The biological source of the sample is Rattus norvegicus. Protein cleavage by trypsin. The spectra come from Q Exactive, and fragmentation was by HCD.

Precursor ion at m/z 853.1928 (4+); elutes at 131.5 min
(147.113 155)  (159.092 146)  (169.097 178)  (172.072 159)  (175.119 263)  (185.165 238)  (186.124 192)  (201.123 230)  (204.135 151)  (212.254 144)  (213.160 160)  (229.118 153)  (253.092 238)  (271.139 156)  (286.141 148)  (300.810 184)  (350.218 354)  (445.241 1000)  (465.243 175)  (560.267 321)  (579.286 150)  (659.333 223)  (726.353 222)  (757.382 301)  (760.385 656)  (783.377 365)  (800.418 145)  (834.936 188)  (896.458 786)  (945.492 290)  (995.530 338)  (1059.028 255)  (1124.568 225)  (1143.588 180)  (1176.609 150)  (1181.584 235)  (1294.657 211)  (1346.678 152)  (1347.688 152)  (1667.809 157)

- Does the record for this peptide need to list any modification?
  Yes, the peptide is modified: oxidation on M13 and carbamidomethylation on K24.

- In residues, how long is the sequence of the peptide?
  32 residues.

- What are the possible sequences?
  VIHDNFGIVEGLM(+15.99)TTVHAITATQK(+57.02)TVDGPSGK (confidence 85%)

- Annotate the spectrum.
  147.113 y1 +K; 204.135 y2 +G; 445.241 y5 +GPS; 560.267 y6 +D; 659.333 y7 +V; 760.385 y8 +T; 945.492 y9 +K(+57.02); 1346.678 y13; 1143.588 y22++; 213.160 b2 +VI; 350.218 b3 +H; 465.243 b4 +D; 579.286 b5 +N; 726.353 b6 +F; 783.377 b7 +G; 896.458 b8 +I; 995.530 b9 +V; 1124.568 b10 +E; 1181.584 b11 +G; 1294.657 b12 +L; 186.124 y2-H2O; 757.382 y15-NH3++; 185.165 a2; 201.123 int(TV); 229.118 int(VE); 253.092 int(HD); 286.141 int(VEG); 1347.688 y13 isotope

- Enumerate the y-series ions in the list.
  y1, y2, y5, y6, y7, y8, y9, y13 and y22.